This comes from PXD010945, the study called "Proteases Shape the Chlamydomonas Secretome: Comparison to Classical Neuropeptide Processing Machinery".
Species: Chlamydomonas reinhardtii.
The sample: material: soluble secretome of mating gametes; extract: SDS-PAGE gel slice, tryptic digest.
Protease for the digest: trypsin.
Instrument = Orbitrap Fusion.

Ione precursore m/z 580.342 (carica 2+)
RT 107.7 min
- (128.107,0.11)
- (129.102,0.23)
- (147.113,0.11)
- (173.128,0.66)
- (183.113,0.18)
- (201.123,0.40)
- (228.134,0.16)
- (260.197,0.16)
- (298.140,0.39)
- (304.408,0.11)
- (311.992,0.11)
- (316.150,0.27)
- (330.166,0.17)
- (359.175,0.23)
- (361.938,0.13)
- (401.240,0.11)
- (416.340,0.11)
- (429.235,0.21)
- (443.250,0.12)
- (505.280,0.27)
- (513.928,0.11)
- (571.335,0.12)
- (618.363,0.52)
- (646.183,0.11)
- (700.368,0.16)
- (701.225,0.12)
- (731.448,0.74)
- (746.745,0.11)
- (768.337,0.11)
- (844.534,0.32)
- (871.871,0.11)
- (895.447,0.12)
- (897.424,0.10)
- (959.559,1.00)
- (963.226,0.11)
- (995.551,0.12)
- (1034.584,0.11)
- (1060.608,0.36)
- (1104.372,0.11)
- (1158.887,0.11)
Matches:
1. VTDLILNMIK [0.99]
Modified residues: none | Formula: C52H94N12O15S | Explained intensity: 77% | Taxon: Chlamydomonas reinhardtii | Observed mass: 1158.669 Da
Peak assignments: 129.102 y1-H2O | 147.113 y1 | 173.128 a2 | 183.113 b2-H2O | 201.123 b2 | 228.134 int(LN) | 260.197 y2 | 298.140 b3-H2O | 316.150 b3 | 330.166 int(TDL) | 359.175 int(LNM) | 401.240 a4 | 429.235 b4 | 443.250 int(TDLI) | 505.280 y4 | 571.335 precursor-H2O^2+ | 618.363 y5 | 731.448 y6 | 844.534 y7 | 959.559 y8 | 995.551 b9-H2O | 1060.608 y9